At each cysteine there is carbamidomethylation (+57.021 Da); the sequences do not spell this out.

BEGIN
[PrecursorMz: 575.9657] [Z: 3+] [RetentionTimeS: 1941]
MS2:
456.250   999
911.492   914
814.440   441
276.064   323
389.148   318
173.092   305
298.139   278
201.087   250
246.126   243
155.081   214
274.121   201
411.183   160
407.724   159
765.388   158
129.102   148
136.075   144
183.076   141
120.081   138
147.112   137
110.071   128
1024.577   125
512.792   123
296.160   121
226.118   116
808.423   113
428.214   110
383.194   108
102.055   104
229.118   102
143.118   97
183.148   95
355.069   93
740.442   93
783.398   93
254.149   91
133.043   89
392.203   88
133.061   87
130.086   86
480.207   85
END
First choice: EALDCILPPTRPTDK - probable, 90%
PTMs: only the fixed ones
Calculated mass: 1724.8767 Da
Precursor error: -0.8 ppm
Matched intensity: 70%
Backbone bonds with an ion: 5 of 14
Measured neutral mass: 1724.875 Da
Matched peaks: 147.112: y1 +K | 814.440: y7 | 407.724: y7 2+ | 911.492: y8 +P | 456.250: y8 2+ | 1024.577: y9 +L | 512.792: y9 2+ | 201.087: b2 +EA | 129.102: y1-H2O | 130.086: y1-NH3 | 183.076: b2-H2O | 296.160: b3-H2O | 411.183: b4-H2O | 102.055: a1 | 173.092: a2 | 229.118: int LD | 246.126: int CI-CO | 274.121: int CI | 276.064: int DC | 389.148: int LDC | 133.043: immonium C(cam)

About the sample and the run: Species sampled: Homo sapiens. Sample details: run type: fraction series; strain: MHCC97H; material: cells; health: hepatocellular carcinoma; method: Q Exactive, data-dependent LC-MS/MS. The method of fragmentation was HCD.